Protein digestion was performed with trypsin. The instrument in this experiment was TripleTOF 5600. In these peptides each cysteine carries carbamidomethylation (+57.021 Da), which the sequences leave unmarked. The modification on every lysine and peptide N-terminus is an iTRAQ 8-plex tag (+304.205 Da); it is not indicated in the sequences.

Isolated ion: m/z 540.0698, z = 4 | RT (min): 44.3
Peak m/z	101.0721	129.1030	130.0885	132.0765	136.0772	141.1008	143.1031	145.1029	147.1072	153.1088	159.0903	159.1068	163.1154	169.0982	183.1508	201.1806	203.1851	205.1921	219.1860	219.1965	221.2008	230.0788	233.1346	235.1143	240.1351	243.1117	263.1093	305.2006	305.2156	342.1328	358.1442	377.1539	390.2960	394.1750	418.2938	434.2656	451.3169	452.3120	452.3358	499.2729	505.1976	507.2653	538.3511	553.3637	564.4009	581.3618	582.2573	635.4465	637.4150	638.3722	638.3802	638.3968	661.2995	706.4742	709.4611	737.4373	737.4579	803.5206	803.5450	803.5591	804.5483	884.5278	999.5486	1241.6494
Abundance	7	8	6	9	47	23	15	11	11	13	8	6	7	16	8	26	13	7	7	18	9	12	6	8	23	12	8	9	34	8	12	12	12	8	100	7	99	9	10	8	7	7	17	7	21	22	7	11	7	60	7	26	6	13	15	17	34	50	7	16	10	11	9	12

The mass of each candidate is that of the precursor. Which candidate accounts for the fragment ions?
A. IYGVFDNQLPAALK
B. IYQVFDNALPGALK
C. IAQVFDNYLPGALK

A, which is IYGVFDNQLPAALK.

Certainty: secure
Peak identities:
imm. Q 101.0721
imm. Y 136.0772
int PA-CO 141.1008
int PA 169.0982
int DN 230.0788
int PAA 240.1351
a1 390.2960
b1 418.2938
y1 451.3169
a2 553.3637
y2 564.4009
b2 581.3618
y3 635.4465
b3 638.3802
y4 706.4742
b4 737.4579
y5 803.5206
b5 884.5278
b6 999.5486
b8 1241.6494